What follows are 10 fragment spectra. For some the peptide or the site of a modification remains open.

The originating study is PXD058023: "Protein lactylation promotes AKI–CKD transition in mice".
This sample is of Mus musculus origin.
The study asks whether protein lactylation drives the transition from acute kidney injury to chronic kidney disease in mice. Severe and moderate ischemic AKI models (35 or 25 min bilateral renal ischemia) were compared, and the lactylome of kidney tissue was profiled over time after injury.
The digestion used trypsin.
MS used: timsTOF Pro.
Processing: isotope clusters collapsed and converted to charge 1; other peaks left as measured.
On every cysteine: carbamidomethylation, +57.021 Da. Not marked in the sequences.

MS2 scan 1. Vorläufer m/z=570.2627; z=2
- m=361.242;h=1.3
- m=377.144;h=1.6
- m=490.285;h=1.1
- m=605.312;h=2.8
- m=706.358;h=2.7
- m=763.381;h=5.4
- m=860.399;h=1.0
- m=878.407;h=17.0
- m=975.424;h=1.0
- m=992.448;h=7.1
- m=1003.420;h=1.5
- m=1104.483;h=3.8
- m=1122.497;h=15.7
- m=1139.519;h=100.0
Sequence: FNDGTDEK(hib)K, probable, 90%
Theoretical neutral mass: 1138.5142 Da
Explained intensity: 86%
Order not fixed by the main ion series: K8-K9
Assignments: {"361.242": "y2", "490.285": "y3", "605.312": "y4", "706.358": "y5", "763.381": "y6", "878.407": "y7", "992.448": "y8", "377.144": "b3", "860.399": "y7-H2O", "1139.519": "parent"}

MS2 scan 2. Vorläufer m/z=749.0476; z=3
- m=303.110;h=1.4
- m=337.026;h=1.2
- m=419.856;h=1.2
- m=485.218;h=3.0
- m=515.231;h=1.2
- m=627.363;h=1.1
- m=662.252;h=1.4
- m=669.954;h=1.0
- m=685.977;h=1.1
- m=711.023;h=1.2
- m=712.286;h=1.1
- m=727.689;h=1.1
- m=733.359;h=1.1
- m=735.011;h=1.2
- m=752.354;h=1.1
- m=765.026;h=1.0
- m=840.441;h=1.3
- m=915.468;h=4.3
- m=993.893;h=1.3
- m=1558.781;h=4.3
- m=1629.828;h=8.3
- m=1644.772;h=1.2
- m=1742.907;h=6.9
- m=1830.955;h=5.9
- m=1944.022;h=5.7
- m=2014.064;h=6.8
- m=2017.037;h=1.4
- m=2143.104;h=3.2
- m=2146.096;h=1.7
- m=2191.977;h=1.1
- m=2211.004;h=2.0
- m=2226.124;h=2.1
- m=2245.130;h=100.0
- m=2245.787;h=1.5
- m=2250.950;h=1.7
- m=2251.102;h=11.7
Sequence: ACALSIAESCRPGDK(hib)VPSIK, unlikely, 35%
Assignments: {"1558.781": "y13", "1629.828": "y14", "1742.907": "y15", "915.468": "y16++", "2014.064": "y18", "303.110": "b3", "485.218": "b5-H2O", "2245.130": "parent"}

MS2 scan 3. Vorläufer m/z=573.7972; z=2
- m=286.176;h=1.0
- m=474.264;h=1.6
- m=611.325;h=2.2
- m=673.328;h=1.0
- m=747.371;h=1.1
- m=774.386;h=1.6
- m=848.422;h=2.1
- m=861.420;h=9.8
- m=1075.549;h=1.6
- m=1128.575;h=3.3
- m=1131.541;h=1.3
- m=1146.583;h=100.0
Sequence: AK(hib)SYHEIGR, possible, 40%
Assignments: {"474.264": "y4", "611.325": "y5", "774.386": "y6", "861.420": "y7", "1075.549": "y8", "286.176": "b2", "673.328": "b5", "1146.583": "parent"}

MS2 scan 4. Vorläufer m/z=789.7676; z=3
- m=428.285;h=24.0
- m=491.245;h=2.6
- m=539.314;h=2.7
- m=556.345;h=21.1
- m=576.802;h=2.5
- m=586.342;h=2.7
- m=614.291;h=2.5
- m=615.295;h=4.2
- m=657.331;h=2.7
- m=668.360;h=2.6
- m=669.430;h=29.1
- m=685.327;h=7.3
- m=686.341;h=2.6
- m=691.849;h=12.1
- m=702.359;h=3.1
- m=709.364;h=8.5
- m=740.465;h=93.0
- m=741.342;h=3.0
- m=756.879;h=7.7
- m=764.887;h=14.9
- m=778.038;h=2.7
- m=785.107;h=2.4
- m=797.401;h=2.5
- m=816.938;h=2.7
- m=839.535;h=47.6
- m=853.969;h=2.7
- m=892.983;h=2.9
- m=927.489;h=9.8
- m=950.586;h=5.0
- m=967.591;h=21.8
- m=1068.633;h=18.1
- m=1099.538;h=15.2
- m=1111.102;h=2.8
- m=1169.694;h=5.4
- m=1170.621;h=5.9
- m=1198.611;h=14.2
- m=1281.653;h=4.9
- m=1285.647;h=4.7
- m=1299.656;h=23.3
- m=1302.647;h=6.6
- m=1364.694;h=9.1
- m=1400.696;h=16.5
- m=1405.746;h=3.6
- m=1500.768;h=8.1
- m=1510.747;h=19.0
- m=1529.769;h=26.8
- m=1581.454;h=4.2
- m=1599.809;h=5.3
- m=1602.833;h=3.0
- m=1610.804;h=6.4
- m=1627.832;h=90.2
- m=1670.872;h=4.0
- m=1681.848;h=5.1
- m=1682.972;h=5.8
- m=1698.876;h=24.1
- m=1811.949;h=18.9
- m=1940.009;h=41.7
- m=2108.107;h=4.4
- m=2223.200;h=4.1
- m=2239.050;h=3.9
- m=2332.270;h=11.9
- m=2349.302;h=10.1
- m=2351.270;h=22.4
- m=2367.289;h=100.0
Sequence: YHEALAK(gg)GDVTTQVALQPALK, probable, 90%
Theoretical neutral mass: 2366.2594 Da
Explained intensity: 79%
Order not fixed by the main ion series: Y1-L5, G8-D9, P18-A19
Assignments: {"428.285": "y4", "556.345": "y5", "669.430": "y6", "740.465": "y7", "839.535": "y8", "967.591": "y9", "1068.633": "y10", "1169.694": "y11", "1682.972": "y15", "614.291": "b5", "685.327": "b6", "927.489": "b7", "1099.538": "b9", "1198.611": "b10", "1299.656": "b11", "1400.696": "b12", "764.887": "b13++", "1627.832": "b14", "1698.876": "b15", "1811.949": "b16", "1940.009": "b17", "2108.107": "b19", "1111.102": "b20++", "539.314": "y5-NH3", "950.586": "y9-NH3", "1281.653": "b11-H2O", "691.849": "b12-H2O++", "1510.747": "b13-H2O", "1610.804": "b14-NH3", "1681.848": "b15-NH3", "1670.872": "a15", "2367.289": "parent"}

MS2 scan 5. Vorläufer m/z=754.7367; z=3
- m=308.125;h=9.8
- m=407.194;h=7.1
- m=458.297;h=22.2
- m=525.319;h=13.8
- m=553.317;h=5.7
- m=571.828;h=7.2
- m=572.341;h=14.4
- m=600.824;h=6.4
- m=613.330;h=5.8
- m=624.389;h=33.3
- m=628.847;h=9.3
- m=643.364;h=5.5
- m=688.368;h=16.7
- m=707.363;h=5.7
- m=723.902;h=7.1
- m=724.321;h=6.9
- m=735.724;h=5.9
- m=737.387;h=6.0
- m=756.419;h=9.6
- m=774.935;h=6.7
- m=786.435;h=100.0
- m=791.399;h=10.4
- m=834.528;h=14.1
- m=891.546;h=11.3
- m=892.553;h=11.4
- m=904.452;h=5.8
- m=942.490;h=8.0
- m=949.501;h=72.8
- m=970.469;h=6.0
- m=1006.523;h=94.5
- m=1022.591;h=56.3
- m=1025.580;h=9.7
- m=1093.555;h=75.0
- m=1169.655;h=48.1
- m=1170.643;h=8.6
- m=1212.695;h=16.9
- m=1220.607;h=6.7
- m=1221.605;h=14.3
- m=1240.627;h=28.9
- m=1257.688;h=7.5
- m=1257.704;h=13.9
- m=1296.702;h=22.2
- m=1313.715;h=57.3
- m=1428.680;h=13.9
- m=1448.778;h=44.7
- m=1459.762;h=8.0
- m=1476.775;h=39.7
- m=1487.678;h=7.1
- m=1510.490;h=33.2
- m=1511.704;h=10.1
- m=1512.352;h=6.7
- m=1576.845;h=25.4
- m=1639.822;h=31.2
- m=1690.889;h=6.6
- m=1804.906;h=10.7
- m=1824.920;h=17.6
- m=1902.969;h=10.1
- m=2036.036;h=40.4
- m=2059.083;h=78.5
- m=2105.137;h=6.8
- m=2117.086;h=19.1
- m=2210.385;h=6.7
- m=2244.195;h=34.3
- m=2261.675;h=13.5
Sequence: VKPIWPIGMFSGYVDNPK(hib)K, probable, 90%
Theoretical neutral mass: 2261.1918 Da
Explained intensity: 61%
Order not fixed by the main ion series: V1-I4, P6-I7, V14-D15, P17-K19
Assignments: {"458.297": "y3", "572.341": "y4", "786.435": "y6", "949.501": "y7", "1006.523": "y8", "1093.555": "y9", "1240.627": "y10", "1428.680": "y12", "1824.920": "y15", "624.389": "b5", "834.528": "b7", "891.546": "b8", "1022.591": "b9", "1169.655": "b10", "628.847": "b11++", "1313.715": "b12", "1476.775": "b13", "1690.889": "b15", "1804.906": "b16", "904.452": "y15-NH3++", "1459.762": "b13-NH3", "942.490": "b17-H2O++", "1448.778": "a13", "308.125": "SGY internal", "407.194": "SGYV internal", "525.319": "KPIW internal", "892.553": "b8 isotope"}

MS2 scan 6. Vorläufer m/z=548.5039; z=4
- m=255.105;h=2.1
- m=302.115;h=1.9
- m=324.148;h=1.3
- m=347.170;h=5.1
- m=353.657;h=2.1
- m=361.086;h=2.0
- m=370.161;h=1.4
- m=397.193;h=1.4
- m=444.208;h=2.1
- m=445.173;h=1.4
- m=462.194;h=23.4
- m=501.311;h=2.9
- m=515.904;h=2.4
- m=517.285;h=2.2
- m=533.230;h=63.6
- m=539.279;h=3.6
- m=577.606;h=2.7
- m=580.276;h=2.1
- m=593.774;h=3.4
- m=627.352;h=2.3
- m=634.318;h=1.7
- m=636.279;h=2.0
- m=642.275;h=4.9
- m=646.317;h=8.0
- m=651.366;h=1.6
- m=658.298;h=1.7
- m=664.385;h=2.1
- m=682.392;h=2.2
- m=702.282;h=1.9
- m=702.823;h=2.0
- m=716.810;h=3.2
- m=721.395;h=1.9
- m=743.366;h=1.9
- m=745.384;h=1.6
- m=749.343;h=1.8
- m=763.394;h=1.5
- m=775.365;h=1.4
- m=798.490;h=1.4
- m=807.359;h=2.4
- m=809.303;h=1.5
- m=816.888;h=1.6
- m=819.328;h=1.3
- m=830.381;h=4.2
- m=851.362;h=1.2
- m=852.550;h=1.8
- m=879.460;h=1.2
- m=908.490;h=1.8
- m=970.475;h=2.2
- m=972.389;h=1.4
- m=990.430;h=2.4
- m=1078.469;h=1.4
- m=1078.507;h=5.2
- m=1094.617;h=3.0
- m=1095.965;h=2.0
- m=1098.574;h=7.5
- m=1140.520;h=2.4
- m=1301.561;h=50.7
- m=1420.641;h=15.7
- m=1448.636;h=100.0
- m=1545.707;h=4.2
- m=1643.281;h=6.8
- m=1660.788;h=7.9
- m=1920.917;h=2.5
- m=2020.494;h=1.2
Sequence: no confident match

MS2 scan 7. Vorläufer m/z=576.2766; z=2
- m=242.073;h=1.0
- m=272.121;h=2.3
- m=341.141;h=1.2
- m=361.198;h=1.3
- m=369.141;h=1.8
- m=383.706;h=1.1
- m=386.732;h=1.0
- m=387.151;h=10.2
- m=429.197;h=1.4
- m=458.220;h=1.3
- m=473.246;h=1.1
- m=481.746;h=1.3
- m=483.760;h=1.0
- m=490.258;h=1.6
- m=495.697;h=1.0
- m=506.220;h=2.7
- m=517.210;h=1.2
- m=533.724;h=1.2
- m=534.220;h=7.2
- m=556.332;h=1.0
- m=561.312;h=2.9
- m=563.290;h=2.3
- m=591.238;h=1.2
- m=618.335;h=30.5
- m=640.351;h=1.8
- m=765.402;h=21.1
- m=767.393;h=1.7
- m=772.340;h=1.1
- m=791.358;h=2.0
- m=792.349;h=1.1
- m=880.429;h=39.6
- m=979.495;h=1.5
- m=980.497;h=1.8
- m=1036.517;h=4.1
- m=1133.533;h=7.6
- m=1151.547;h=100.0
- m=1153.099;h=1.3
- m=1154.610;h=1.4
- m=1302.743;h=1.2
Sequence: DGVDFGK(lac)WR, probable, 90%
Theoretical neutral mass: 1150.5407 Da
Explained intensity: 87%
Order not fixed by the main ion series: W8-R9
Assignments: {"361.198": "y2", "561.312": "y3", "618.335": "y4", "765.402": "y5", "880.429": "y6", "979.495": "y7", "490.258": "y7++", "1036.517": "y8", "272.121": "b3", "387.151": "b4", "534.220": "b5", "591.238": "b6", "791.358": "b7", "369.141": "b4-H2O", "506.220": "a5", "1151.547": "parent", "980.497": "y7 isotope"}

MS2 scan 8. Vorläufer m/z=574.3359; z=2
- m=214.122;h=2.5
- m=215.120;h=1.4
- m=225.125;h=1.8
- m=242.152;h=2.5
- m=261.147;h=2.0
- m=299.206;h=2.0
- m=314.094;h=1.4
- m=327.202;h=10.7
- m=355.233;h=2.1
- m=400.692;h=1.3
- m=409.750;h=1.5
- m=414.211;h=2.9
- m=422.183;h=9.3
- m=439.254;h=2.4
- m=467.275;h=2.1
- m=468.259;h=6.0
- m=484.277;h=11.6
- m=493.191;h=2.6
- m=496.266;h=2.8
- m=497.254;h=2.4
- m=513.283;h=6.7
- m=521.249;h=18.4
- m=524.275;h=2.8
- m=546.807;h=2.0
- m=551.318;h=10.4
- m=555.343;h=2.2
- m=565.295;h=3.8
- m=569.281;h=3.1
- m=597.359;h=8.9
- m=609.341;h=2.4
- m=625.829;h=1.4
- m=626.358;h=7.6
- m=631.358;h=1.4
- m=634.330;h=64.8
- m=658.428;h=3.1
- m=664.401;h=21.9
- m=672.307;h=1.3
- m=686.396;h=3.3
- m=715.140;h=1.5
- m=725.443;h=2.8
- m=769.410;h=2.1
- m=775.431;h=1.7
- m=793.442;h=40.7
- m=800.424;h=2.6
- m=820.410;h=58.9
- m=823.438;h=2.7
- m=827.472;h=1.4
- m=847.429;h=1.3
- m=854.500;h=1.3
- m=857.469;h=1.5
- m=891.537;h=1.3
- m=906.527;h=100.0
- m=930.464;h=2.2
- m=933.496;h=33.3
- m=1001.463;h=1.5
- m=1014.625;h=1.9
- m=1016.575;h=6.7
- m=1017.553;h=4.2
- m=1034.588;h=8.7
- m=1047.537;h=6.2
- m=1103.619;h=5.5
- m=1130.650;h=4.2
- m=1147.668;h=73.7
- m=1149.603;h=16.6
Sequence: LQIELGK(lac)FK, likely, 80%; or LQIELGKFK(lac), unlikely, 10%
The site of the modification is ambiguous.
Assignments for the leading candidate: {"551.318": "y4", "664.401": "y5", "793.442": "y6", "906.527": "y7", "1034.588": "y8", "242.152": "b2", "355.233": "b3", "484.277": "b4", "597.359": "b5", "854.500": "b7", "775.431": "y6-H2O", "1016.575": "y8-H2O", "1017.553": "y8-NH3", "225.125": "b2-NH3", "1147.668": "parent"}

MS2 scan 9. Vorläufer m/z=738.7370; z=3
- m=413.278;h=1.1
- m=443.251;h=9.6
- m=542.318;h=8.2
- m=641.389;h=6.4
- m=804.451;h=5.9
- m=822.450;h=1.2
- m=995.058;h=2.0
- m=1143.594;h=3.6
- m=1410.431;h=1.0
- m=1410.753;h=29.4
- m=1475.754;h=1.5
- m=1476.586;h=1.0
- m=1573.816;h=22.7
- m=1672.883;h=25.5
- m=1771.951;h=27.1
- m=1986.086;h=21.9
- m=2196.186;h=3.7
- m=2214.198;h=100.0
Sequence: VEK(hib)VVYPGLPSHPQHELAK, possible, 40%
Assignments: {"822.450": "y7", "1143.594": "y10", "1410.753": "y13", "1573.816": "y14", "1672.883": "y15", "1771.951": "y16", "1986.086": "y17", "443.251": "b3", "542.318": "b4", "641.389": "b5", "804.451": "b6", "2214.198": "parent", "413.278": "K(hib)VV internal"}

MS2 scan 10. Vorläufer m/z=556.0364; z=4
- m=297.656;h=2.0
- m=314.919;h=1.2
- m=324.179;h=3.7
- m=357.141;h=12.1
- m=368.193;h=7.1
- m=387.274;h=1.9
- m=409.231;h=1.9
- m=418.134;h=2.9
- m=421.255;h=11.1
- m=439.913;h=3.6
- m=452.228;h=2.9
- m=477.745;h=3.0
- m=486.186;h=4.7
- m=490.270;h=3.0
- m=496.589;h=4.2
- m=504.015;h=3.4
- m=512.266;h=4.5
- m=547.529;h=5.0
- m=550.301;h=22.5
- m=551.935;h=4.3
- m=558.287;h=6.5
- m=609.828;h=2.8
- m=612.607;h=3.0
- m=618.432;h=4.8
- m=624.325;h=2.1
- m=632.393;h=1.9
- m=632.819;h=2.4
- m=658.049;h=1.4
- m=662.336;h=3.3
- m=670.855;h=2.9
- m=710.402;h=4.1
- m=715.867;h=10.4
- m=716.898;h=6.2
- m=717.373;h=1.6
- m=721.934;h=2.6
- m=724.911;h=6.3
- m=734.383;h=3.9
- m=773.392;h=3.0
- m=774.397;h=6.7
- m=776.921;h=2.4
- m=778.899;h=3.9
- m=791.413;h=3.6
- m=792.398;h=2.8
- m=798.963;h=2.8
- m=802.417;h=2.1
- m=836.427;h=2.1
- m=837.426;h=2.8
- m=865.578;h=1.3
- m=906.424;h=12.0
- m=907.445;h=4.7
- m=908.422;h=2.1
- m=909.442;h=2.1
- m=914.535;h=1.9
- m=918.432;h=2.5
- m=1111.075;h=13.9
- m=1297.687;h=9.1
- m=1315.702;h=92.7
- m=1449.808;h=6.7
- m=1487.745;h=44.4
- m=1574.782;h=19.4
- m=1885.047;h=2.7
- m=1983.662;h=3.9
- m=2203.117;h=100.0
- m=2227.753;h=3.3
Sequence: VHLAEPSGDPAK(hib)ECKEIVR, possible, 50%; or VHLAEPSGDPAKECK(hib)EIVR, possible, 40%
The site of the modification is ambiguous.
Assignments for the leading candidate: {"387.274": "y3", "609.828": "y9++", "1315.702": "y10", "715.867": "y11++", "1487.745": "y12", "496.589": "y12+++", "1574.782": "y13", "836.427": "y14++", "662.336": "y17+++", "421.255": "b4", "550.301": "b5", "324.179": "b6++", "734.383": "b7", "906.424": "b9", "1297.687": "y10-H2O", "773.392": "b8-H2O", "357.141": "PSGD internal"}